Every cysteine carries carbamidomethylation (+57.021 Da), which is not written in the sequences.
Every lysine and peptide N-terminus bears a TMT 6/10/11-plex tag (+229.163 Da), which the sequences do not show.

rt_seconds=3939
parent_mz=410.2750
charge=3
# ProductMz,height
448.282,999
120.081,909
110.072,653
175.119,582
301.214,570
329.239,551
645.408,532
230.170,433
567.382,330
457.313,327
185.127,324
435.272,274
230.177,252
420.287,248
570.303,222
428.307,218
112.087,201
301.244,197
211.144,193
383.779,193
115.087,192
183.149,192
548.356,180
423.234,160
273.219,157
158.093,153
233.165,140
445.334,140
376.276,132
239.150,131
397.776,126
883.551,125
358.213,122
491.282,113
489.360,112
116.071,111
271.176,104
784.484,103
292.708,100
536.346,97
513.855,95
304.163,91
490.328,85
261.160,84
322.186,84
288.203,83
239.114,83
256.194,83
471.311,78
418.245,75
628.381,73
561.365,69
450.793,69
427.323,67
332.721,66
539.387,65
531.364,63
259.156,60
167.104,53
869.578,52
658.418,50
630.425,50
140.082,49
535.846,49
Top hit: VVRPLFLR
Certainty: confident, 99%
Modified residues: only the fixed ones | Calculated mass: 1227.8019 Da | Precursor mass error: +1.1 ppm | Explained intensity: 45% | Bonds covered: 7 of 7 | Source protein: Receptor expression-enhancing protein 6 (REEP6, Q96HR9) | Observed mass: 1227.803 Da
Ion assignments:
ion	m/z
immonium F	120.081
y1	175.119
b1	329.239
y5	645.408
cleaved tag	230.170
b3-NH3	567.382
y3	435.272
b2	428.307
immonium R-NH3	112.087
a1	301.244
y4	548.356
y1-NH3	158.093
b5++	397.776
y7-NH3	883.551
int. PLF	358.213
y2-NH3	271.176
y6-NH3	784.484
b3++	292.708
y2	288.203
b6++	471.311
y3-NH3	418.245
y5-NH3	628.381
y7++	450.793
b4-NH3++	332.721

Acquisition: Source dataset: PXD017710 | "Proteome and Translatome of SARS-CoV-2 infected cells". The sample is from Homo sapiens. The sample: run type: fraction series; material: cells; fraction: 8. Protein digestion was performed with trypsin. Run on Q Exactive HF, fragmented with HCD.